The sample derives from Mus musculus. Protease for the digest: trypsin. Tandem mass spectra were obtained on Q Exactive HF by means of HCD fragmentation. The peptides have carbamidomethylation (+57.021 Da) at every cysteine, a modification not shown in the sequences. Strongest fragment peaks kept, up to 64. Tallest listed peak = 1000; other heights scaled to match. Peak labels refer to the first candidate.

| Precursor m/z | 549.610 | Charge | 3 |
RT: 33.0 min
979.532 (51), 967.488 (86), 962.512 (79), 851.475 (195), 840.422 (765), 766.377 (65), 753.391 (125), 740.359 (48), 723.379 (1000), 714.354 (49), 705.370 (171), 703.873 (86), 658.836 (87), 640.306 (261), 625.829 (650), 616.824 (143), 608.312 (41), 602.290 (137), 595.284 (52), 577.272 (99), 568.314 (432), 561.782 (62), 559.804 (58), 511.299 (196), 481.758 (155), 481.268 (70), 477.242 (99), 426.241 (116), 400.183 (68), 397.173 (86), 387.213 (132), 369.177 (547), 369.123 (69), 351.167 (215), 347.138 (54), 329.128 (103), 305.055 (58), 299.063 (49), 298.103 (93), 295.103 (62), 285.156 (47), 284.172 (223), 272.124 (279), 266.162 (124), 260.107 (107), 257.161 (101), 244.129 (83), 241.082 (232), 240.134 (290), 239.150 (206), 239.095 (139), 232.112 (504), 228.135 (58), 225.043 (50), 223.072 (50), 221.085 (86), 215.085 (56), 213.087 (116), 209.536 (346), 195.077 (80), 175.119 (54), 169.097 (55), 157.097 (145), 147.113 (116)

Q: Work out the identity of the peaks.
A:
147.113	y1
157.097	internal GV
213.087	a2
223.072	b2-H2O
228.135	internal VQ
241.082	b2
257.161	internal QK
266.162	y2-H2O
272.124	internal GVD
284.172	y2
285.156	internal GVQ
298.103	b3
369.177	a4
397.173	b4
400.183	internal DGVQ
426.241	y7++
481.268	y8-H2O++
481.758	y8-NH3++
511.299	y4
559.804	y10-NH3++
568.314	y10++
577.272	internal PDVQH
608.312	y5-H2O
616.824	y11-H2O++
625.829	y11++
703.873	y13++
705.370	y6-H2O
723.379	y6
851.475	y7
962.512	y8-NH3
979.532	y8

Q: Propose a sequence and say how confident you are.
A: [Gln->pyro-Glu]-QEGVDGVQKPDVQHK (prob. 99%)
Further peaks fit a co-eluting peptide: CVSIYSSQR, 2+, precursor 550.26. Ions: y1 175.119, b2 260.107, b3 347.138, y4 477.242, y5 640.306, y6 753.391, y7 840.422